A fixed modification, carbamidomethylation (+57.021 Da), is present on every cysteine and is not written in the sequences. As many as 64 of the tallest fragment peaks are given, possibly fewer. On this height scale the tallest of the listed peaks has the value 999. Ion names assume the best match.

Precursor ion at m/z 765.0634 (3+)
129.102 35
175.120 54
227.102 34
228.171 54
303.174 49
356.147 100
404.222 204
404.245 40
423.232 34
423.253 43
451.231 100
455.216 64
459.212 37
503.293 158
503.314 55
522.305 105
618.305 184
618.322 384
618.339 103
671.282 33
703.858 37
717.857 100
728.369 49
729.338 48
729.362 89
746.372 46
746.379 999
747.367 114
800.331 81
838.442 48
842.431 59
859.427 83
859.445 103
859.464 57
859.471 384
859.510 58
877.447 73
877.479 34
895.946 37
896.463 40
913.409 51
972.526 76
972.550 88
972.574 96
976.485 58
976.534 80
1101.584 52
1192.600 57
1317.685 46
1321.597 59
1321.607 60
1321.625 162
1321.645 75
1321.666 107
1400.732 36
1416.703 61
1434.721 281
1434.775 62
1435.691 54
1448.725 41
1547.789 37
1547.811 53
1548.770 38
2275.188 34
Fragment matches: [(175.120, "y1 +R"), (303.174, "y2 +Q"), (404.222, "y3 +T"), (503.293, "y4 +V"), (618.322, "y5 +D"), (746.379, "y6 +Q"), (859.464, "y7 +I"), (972.550, "y8 +L"), (1101.584, "y9 +E"), (1317.685, "y11 +SE"), (228.171, "b2 +VK"), (522.305, "b4 +FF"), (877.447, "b7 +PEE"), (1192.600, "b10 +VSE"), (1321.625, "b11 +E"), (1434.721, "b12 +L"), (717.857, "b12²⁺"), (1547.789, "b13 +I"), (838.442, "b14²⁺ +Q"), (895.946, "b15²⁺ +D"), (728.369, "y6-H2O"), (729.362, "y6-NH3"), (842.431, "y7-NH3"), (859.427, "b7-H2O"), (1416.703, "b12-H2O"), (227.102, "int PE"), (356.147, "int PEE"), (455.216, "int PEEV"), (459.212, "int SEEL")]
Matches:
#1 VKFFPEEVSEELIQDVTQR	0.99
Share of listed intensity explained: 59%; Cleavages seen: 13 of 18; Protein: Merlin/moesin/ezrin/radixin (D915_005937, A0A4E0RBC1); Location: 83-101; Taxon: Fasciola hepatica; Precursor neutral mass: 2292.168 Da; Order not fixed by the main ion series: V1-K2, P5-E7, S9-E10

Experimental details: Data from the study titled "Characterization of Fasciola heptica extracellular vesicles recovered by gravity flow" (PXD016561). The biological source of the sample is Fasciola hepatica. Experimental condition: material: extracellular vesicles from excretory-secretory products; time: adult stage, 5 h culture; extract: gravity flow dialysis isolation. Enzymatic digestion was performed using trypsin.